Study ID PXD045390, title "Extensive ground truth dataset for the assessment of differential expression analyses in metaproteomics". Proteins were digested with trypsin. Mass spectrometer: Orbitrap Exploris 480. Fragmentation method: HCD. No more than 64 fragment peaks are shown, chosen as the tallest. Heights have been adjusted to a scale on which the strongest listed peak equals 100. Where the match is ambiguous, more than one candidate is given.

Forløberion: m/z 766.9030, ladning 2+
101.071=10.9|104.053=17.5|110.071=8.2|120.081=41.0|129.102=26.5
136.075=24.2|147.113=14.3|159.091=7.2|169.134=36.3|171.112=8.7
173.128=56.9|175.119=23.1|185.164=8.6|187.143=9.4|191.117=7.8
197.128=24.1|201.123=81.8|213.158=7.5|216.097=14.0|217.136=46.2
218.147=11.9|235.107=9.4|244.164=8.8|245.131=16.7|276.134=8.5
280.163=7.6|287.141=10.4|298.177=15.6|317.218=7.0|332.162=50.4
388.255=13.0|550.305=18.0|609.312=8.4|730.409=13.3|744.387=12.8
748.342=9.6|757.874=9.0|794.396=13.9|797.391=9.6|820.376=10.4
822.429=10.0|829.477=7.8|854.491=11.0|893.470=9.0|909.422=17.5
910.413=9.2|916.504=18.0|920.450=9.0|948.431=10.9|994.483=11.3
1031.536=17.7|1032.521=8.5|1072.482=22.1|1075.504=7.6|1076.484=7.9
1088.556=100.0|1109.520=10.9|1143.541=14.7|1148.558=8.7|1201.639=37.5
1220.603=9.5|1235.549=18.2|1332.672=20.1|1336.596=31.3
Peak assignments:
Imm-M 104.053
y1-H2O 129.102
y1 147.113
internal-IG 171.112
a2 173.128
b2 201.123
internal-MI-CO 217.136
y2 218.147
internal-MI 245.131
y3 317.218
b3 332.162
y4 388.255
y7 730.409
y8 829.477
y9 916.504
y10 1031.536
y11 1088.556
y12 1201.639
y13 1332.672
Call: TVMIGDSVNDIAVAK
Probability: 0.99
Mods: none | Molecular formula: C65H113N17O23S | Monoisotopic mass: 1531.7916 Da | Mass error: -0.1 ppm | Share of listed intensity explained: 48% | Backbone bonds with an ion: 11 of 14 | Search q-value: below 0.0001